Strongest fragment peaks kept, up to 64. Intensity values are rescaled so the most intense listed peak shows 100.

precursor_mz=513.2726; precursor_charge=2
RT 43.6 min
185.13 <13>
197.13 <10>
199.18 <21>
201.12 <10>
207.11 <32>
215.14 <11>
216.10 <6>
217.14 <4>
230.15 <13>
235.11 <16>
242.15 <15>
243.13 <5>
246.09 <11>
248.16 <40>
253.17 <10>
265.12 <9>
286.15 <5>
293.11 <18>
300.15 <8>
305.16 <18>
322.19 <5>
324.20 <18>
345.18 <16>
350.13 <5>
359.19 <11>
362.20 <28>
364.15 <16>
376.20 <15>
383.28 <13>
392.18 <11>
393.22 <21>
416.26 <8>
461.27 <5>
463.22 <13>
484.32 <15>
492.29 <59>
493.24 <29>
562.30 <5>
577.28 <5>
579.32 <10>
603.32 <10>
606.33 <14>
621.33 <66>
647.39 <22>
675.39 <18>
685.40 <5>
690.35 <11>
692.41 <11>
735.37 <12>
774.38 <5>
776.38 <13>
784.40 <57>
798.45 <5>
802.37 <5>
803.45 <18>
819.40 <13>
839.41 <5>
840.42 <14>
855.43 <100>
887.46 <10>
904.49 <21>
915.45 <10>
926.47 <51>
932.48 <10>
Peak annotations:
m/z 322.19: y2 +FR
m/z 393.22: y3 +A
m/z 492.29: y4 +V
m/z 621.33: y5 +E
m/z 784.40: y6 +Y
m/z 855.43: y7 +A
m/z 926.47: y8 +A
m/z 242.15: b3 +VAA
m/z 305.16: y2-NH3
m/z 376.20: y3-NH3
m/z 603.32: y5-H2O
m/z 300.15: internal EVA
m/z 364.15: internal AYE
m/z 392.18: internal YEV
m/z 463.22: internal AYEV
Leading candidate: VAAYEVAFR (prob. 99%)
Chemical formula: C48H72N12O13; Calculated monoisotopic mass: 1024.5342 Da; Precursor mass error: -3.4 ppm; Share of listed intensity explained: 43%; From protein: Uncharacterized protein (LMXM_10_0960, E9ANA6); Position in protein: 357-365; Observed mass: 1024.531 Da; Order not fixed by the main ion series: F8-R9

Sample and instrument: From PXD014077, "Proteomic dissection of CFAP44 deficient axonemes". Taxonomy: Leishmania mexicana MHOM/GT/2001/U1103. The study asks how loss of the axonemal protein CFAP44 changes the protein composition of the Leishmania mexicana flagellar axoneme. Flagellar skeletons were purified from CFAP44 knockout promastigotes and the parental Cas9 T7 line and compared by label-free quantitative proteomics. Digestion: trypsin. Recorded with HCD fragmentation (instrument: Q Exactive).